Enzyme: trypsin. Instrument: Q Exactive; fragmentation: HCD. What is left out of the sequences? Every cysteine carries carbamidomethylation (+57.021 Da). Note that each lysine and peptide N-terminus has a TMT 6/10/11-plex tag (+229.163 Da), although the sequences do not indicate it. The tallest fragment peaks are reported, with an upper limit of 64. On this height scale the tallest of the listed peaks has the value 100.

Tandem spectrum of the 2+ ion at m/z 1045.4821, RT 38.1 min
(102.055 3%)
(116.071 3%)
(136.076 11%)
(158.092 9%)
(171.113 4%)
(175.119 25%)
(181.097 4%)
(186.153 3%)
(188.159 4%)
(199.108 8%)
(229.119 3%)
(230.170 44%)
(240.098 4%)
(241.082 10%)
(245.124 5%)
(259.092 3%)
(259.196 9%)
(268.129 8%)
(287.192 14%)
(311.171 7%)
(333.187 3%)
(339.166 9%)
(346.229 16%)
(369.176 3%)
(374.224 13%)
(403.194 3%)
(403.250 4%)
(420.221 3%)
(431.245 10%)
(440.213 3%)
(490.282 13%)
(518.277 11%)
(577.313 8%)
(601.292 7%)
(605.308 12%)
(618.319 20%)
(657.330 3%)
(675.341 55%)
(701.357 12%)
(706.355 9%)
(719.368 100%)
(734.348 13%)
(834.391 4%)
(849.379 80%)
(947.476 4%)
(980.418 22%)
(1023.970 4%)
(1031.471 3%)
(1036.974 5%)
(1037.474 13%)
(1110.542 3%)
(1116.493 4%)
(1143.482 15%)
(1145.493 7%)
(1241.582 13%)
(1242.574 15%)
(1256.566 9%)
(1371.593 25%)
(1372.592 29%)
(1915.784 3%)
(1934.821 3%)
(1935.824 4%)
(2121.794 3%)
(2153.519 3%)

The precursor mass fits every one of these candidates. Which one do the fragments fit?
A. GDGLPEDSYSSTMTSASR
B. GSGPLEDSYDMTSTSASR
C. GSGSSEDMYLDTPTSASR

GSGSSEDMYLDTPTSASR (C). Matched b and y ions per candidate: 4 for A, 6 for B and 20 for C.

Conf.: 99%
Assigned peaks:
* 102.055 = imm. E
* 136.076 = imm. Y
* 158.092 = y1-17
* 171.113 = internal-TP-28
* 175.119 = y1
* 181.097 = internal-TP-18
* 199.108 = internal-TP
* 229.119 = internal-LD
* 230.170 = whole tag
* 245.124 = y2-17
* 259.196 = a1
* 287.192 = b1
* 333.187 = y3
* 346.229 = a2
* 374.224 = b2
* 403.194 = y4-17
* 403.250 = a3
* 420.221 = y4
* 431.245 = b3
* 490.282 = a4
* 518.277 = b4
* 577.313 = a5
* 601.292 = y6-17
* 605.308 = b5
* 618.319 = y6
* 701.357 = y7-18
* 706.355 = a6
* 719.368 = y7
* 734.348 = b6
* 834.391 = y8
* 849.379 = b7
* 947.476 = y9
* 980.418 = b8
* 1036.974 = precursor-17(2+)
* 1110.542 = y10
* 1143.482 = b9
* 1241.582 = y11
* 1256.566 = b10
* 1371.593 = b11
* 1372.592 = b11 iso1